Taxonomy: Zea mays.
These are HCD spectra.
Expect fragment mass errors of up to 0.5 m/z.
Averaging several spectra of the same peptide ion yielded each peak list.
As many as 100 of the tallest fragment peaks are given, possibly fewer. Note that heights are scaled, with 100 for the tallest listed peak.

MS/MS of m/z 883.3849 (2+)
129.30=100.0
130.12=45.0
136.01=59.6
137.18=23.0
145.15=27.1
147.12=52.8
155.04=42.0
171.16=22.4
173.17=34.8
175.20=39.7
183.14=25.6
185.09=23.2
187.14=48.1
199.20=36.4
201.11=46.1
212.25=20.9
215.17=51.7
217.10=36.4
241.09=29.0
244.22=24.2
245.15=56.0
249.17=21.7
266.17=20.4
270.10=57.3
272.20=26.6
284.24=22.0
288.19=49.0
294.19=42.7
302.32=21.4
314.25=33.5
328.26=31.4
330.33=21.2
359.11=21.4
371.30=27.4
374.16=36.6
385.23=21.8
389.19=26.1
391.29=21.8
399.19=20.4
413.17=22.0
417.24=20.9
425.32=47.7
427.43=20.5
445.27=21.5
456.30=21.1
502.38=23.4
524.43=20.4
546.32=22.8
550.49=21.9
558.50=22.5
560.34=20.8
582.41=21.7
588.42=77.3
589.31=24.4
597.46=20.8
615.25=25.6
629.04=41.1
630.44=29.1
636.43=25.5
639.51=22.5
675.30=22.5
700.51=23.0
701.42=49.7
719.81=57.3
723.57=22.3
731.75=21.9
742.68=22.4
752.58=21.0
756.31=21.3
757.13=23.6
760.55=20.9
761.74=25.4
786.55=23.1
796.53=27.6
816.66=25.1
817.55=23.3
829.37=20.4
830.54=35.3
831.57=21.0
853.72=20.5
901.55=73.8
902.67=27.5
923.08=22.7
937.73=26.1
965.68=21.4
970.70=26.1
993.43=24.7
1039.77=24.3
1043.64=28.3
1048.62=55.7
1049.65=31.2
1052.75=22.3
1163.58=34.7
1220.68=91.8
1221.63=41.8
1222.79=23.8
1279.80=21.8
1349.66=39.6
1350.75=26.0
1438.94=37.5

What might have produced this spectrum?
ATDEEGDFAELYMFK
Est. probability: 99%
Lower-ranked matches: none close

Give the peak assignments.
136.01 imm(Y) | 145.15 a2 | 147.12 y1 | 173.17 b2 | 270.10 b3-H2O | 288.19 b3 | 294.19 y2 | 389.19 a4 | 399.19 b4-H2O | 417.24 b4 | 425.32 y3 | 546.32 b5 | 582.41 y9^2+ | 588.42 y4 | 589.31 y4 isotope | 701.42 y5 | 830.54 y6 | 831.57 y6 isotope | 901.55 y7 | 902.67 y7 isotope | 1048.62 y8 | 1049.65 y8 isotope | 1163.58 y9 | 1220.68 y10 | 1221.63 y10 isotope | 1349.66 y11 | 1350.75 y11 isotope